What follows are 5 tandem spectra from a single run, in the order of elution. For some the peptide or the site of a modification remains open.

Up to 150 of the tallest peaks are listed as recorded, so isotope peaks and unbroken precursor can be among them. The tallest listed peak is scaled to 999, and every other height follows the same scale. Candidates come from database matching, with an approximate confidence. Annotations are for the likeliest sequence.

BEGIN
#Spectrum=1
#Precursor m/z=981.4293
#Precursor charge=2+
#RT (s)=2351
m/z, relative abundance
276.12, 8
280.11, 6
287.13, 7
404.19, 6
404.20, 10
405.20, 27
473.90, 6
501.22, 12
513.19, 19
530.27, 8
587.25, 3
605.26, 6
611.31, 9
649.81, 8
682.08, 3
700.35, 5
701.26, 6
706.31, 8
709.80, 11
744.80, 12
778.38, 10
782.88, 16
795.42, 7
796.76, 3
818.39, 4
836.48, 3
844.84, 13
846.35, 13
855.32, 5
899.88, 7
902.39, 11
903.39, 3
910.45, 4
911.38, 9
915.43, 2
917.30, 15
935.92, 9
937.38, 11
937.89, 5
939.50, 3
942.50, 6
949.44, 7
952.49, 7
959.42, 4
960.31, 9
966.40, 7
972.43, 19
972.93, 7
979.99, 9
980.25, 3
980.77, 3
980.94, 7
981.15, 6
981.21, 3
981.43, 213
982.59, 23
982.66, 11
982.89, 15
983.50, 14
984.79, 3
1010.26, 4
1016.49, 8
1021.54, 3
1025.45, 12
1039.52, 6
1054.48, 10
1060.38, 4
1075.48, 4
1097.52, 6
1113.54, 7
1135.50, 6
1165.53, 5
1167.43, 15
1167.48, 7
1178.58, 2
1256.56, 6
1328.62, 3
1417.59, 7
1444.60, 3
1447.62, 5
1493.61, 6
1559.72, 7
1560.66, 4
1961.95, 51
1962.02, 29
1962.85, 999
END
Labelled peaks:
  404.20 y3 +PC(+57.02)K
  605.26 y5 +SN
  706.31 y6 +T
  937.38 y8 +AC(+57.02)
  1167.43 y10 +DD
  1417.59 y12 +HI
  902.39 y15^2+ +LLC(+57.02)
  795.42 b7
  910.45 b8 +D
  1025.45 b9 +D
  1256.56 b11 +AC(+57.02)
  1444.60 b13 +TS
  501.22 y4-NH3
  587.25 y5-H2O
  899.88 b16-NH3^2+
  972.43 prec-H2O^2+
  981.43 prec^2+
  972.93 prec-H2O^2+ isotope
Ranking:
1) TGLLC(+57.02)HIDDAC(+57.02)TSNPC(+57.02)K	low, 45%
2) TGLLC(+57.02)HLDDAC(+57.02)TSNPC(+57.02)K	very low, 15%
Leucine and isoleucine cannot be told apart here.

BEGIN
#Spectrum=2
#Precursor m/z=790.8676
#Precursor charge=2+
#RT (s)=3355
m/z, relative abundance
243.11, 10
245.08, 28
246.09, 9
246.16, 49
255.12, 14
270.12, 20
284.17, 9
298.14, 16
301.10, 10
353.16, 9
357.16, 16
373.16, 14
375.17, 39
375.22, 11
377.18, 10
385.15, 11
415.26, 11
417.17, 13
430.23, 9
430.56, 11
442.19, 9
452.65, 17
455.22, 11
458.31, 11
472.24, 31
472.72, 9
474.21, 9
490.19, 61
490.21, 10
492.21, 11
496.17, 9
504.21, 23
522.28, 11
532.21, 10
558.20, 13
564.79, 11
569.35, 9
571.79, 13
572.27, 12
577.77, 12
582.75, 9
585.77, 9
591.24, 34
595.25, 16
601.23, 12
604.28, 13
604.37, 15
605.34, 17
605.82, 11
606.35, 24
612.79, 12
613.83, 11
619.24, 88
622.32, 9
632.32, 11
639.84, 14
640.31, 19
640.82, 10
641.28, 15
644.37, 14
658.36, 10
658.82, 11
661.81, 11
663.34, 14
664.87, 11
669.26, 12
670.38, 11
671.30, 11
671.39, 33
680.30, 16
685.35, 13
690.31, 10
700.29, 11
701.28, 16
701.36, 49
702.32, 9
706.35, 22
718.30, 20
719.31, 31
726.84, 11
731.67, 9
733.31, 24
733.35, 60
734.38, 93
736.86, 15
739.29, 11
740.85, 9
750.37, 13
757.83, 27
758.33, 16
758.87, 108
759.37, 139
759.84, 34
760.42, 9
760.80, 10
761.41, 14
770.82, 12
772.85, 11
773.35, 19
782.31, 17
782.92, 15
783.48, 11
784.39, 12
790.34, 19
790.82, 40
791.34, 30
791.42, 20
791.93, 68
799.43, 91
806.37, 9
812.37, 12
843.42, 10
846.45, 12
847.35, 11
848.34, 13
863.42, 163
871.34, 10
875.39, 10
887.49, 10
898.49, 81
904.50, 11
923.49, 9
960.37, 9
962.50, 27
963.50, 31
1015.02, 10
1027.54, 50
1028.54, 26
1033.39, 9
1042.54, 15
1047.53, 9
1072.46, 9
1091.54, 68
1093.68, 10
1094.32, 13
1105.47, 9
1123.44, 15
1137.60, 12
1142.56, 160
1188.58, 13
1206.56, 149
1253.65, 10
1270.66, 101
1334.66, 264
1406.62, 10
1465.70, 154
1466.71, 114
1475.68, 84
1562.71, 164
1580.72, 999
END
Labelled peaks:
  246.16 y2 +AR
  458.31 y4 +VL
  605.34 y5 +M(+15.99)
  734.38 y6 +E
  863.42 y7 +E
  962.50 y8 +V
  1091.54 y9 +E
  1206.56 y10 +D
  1334.66 y11 +K
  1465.70 y12 +M
  733.35 y12^2+
  375.17 b3 +DMK
  490.19 b4 +D
  619.24 b5 +E
  718.30 b6 +V
  847.35 b7 +E
  1123.44 b9 +EM(+15.99)
  1406.62 b12 +VLA
  670.38 y6-CH4SO
  799.43 y7-CH4SO
  1027.54 y9-CH4SO
  1142.56 y10-CH4SO
  1270.66 y11-CH4SO
  658.82 y11-H2O^2+
  701.36 y12-CH4SO^2+
  357.16 b3-H2O
  601.23 b5-H2O
  700.29 b6-H2O
  701.28 b6-NH3
  690.31 a6
  758.87 prec-CH4SO^2+
  1580.72 prec
  472.24 internal KDEV
  504.21 internal MKDE
  759.37 prec-CH4SO^2+ isotope
  963.50 y8 isotope
  1028.54 y9-CH4SO isotope
  1466.71 y12 isotope
Ranking:
1) DMKDEVEEM(+15.99)VLAR	very high, 99%
Formula: C64H109N17O25S2
Stretches of unproven order: V10-L11

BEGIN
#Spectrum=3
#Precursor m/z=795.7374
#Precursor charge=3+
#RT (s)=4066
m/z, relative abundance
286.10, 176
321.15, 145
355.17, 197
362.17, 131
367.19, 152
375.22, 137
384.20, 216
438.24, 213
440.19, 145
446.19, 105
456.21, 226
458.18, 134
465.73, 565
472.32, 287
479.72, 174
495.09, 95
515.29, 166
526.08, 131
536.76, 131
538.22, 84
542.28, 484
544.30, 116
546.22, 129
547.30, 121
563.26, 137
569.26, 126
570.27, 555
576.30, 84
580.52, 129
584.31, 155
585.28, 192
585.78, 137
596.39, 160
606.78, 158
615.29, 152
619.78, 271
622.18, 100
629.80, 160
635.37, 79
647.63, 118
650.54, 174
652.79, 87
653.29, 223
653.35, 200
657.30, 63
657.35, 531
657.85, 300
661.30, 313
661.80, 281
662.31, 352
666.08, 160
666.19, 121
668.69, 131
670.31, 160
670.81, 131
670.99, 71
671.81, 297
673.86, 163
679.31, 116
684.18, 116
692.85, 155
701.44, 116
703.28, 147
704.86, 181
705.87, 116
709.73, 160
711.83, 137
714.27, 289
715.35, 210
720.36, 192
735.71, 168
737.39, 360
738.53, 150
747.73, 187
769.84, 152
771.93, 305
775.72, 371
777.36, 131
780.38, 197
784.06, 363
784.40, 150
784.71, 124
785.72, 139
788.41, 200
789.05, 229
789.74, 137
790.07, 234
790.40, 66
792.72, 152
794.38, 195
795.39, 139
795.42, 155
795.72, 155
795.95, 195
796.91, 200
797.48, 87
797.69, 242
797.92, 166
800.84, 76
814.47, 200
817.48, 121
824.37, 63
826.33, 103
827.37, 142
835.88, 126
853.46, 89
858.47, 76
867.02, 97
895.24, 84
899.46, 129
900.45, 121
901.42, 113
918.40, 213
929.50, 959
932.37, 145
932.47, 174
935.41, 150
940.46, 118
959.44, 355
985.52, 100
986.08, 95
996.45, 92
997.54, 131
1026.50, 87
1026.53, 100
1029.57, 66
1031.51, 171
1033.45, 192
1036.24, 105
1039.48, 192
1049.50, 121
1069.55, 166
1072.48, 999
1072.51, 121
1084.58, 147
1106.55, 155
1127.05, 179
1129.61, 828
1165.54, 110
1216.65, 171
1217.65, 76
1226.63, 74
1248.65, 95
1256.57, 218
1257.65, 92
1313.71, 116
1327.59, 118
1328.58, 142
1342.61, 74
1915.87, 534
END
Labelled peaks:
  472.32 y4
  814.47 y7 +NDI
  929.50 y8 +D
  1129.61 y10 +TV
  1216.65 y11 +S
  1313.71 y12 +P
  657.35 y12^2+
  362.17 b3 +(-17.03)-QHI
  570.27 b5 +AH
  479.72 b8^2+ +PQY
  1072.51 b9 +N
  585.28 b10^2+ +P
  1256.57 b11 +S
  679.31 b12^2+ +T
  1049.50 b19^2+
  899.46 y16-H2O^2+
  619.78 b11-H2O^2+
  670.31 b12-H2O^2+
  670.81 b12-NH3^2+
  777.36 b14-H2O^2+
  542.28 a5
  789.74 prec-H2O^3+
  585.78 b10^2+ isotope
  657.85 y12^2+ isotope
  790.07 prec-H2O^3+ isotope
  1217.65 y11 isotope
Ranking:
1) (-17.03)-QHIAHPQYNPSTVDNDIALLR	high, 90%
Formula: C105H161N31O33
Stretches of unproven order: Q1-I3, A4-H5, P6-Y8, N15-I17, A18-L19, L20-R21

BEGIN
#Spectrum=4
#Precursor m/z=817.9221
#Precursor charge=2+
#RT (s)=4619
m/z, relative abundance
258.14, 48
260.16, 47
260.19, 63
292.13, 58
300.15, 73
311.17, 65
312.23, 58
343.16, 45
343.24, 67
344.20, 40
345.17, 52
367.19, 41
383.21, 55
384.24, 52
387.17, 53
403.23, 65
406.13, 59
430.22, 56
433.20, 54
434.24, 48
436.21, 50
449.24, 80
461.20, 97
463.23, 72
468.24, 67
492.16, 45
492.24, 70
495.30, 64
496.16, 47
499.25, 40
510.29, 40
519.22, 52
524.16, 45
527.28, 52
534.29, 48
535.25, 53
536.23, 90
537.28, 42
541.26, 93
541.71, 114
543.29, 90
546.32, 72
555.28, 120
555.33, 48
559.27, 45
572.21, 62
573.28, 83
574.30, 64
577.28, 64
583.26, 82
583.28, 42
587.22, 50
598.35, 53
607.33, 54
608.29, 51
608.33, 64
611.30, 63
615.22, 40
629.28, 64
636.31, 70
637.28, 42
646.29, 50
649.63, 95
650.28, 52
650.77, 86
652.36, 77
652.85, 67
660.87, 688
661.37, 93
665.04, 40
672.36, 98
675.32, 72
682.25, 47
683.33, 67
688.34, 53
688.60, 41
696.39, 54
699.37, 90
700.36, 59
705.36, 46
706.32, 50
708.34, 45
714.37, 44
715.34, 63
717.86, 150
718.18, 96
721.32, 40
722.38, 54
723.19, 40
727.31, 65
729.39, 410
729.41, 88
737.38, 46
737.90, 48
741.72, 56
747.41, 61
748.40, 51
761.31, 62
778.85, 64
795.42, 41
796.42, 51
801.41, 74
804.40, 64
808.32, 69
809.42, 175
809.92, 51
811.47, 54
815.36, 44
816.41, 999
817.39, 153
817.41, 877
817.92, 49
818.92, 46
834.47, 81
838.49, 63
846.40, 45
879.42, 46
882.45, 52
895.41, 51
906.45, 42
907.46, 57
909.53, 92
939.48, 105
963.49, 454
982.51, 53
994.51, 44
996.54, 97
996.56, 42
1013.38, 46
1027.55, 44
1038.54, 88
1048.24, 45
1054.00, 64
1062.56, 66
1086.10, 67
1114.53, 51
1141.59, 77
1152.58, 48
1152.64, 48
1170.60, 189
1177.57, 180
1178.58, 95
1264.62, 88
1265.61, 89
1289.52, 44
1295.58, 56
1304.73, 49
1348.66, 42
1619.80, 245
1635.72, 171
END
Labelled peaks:
  403.23 y3 +DLR
  729.39 y7
  963.49 y9 +FS
  1062.56 y10 +V
  1177.57 y11 +D
  1264.62 y12 +S
  717.86 y14^2+ +GI
  258.14 b3 +SLG
  573.28 b6 +ISD
  672.36 b7 +V
  906.45 b9 +FS
  527.28 y5-H2O
  555.28 b6-H2O
  801.41 b8-H2O
  809.42 prec-NH3^2+
  817.92 prec^2+
  343.16 internal SPSA
  809.92 prec-NH3^2+ isotope
  1178.58 y11 isotope
Ranking:
1) SLGISDVFSPSAADLR	very high, 99%
Formula: C71H115N19O25
Stretches of unproven order: S1-L2, F8-S9, P10-A13, D14-R16

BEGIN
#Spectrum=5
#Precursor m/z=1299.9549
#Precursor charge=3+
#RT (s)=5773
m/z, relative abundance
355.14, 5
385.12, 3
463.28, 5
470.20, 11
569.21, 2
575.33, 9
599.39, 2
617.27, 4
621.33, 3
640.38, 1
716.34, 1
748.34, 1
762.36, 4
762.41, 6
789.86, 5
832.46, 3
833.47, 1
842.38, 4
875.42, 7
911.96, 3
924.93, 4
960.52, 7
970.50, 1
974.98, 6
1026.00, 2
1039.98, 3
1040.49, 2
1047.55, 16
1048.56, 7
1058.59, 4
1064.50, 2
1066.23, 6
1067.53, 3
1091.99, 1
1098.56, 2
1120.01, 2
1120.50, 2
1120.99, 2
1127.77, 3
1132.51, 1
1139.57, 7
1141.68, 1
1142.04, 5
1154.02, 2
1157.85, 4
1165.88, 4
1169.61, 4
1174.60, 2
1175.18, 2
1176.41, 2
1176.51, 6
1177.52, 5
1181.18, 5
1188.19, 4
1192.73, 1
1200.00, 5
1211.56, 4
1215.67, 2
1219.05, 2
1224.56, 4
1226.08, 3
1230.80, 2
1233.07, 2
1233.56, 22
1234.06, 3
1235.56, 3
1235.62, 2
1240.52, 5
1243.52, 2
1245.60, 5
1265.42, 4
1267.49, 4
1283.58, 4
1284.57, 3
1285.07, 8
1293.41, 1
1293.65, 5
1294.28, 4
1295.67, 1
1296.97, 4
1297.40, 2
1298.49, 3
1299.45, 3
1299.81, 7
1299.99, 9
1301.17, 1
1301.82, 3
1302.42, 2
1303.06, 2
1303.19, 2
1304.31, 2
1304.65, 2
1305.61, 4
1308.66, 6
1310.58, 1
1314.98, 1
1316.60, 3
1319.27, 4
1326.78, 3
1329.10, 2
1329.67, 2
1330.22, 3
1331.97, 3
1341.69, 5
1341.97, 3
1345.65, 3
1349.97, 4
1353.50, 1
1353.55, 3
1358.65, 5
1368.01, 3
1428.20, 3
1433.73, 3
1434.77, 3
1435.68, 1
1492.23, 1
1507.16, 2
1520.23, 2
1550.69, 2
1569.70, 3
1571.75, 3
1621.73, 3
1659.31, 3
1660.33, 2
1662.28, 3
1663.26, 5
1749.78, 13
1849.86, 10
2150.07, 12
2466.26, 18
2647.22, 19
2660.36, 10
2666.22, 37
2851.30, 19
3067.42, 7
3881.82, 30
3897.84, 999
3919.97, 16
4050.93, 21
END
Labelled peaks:
  575.33 y5
  832.46 y7 +AW
  960.52 y8 +Q
  1047.55 y9 +S
  1433.73 y12 +TVW
  974.98 y16^2+
  1174.60 y20^2+
  1329.67 y23^2+ +PNV
  1520.23 y26^2+ +HED
  1240.52 b12
  1550.69 b15 +PNV
  1621.73 b16 +A
  1749.78 b17 +Q
  924.93 b18^2+ +V
  1176.51 b22^2+
  1233.07 b23^2+ +I
  1283.58 b24^2+ +T
  2851.30 b26 +VW
  1662.28 b30^2+
  1224.56 b23-NH3^2+
  2647.22 b25-H2O
  1294.28 prec-NH3^3+
  3897.84 prec
  833.47 y7 isotope
  1048.56 y9 isotope
Ranking:
1) GDAGTLC(+57.02)AIHEDPNVAQVTQC(+57.02)NITVWSQAWLDSIK	low, 60%

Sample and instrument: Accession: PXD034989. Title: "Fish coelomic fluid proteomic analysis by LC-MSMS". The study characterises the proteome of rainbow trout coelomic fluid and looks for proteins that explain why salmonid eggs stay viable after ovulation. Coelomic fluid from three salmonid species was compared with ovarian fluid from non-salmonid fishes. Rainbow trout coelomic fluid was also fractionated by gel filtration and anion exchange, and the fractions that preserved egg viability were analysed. Digestion protease: trypsin. MS instrument: timsTOF Pro.